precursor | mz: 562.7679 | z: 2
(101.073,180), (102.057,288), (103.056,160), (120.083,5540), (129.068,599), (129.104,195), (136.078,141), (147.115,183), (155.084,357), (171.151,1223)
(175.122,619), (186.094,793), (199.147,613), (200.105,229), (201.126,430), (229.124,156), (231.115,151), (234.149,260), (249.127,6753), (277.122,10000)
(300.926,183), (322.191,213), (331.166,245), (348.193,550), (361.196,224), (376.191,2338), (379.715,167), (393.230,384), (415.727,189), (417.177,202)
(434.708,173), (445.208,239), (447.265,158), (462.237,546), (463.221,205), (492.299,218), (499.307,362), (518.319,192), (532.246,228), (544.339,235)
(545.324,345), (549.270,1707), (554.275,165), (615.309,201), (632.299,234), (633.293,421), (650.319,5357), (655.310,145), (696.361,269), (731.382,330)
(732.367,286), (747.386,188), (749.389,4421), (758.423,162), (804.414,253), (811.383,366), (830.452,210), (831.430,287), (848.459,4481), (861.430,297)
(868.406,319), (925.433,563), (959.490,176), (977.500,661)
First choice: AGAGGN(deam)GM(ox)VAFR (90%)
Modifications: deamidation on N6 and oxidation on M8
Calculated mass: 1123.5080 Da
Share of listed intensity explained: 18%
Bonds covered: 9 of 11
Protein match: GTPase Obg (obgE, A0A2R7ZZN9)
Protein's organism: Carnobacterium divergens
Observed mass: 1123.521 Da
Marked peaks: 120.083 immonium F; 175.122 y1+; 129.068 b2+; 925.433 y9+; 393.230 y3+; 811.383 y7+; 868.406 y8+; 861.430 y9-CH4SO+; 696.361 y6+; 804.414 y8-CH4SO+; 200.105 b3+; 492.299 y4+; 322.191 y2+; 463.221 y9++; 747.386 y7-CH4SO+; 101.073 a2+; 434.708 y8++

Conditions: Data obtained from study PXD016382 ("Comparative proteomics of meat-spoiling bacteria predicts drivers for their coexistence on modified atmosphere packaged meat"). Sample details: material: bacterial cells; medium: meat simulation medium; time: exponential growth phase. Digestion: trypsin. For these measurements the instrument was Q Exactive HF-X and fragmentation was done by HCD.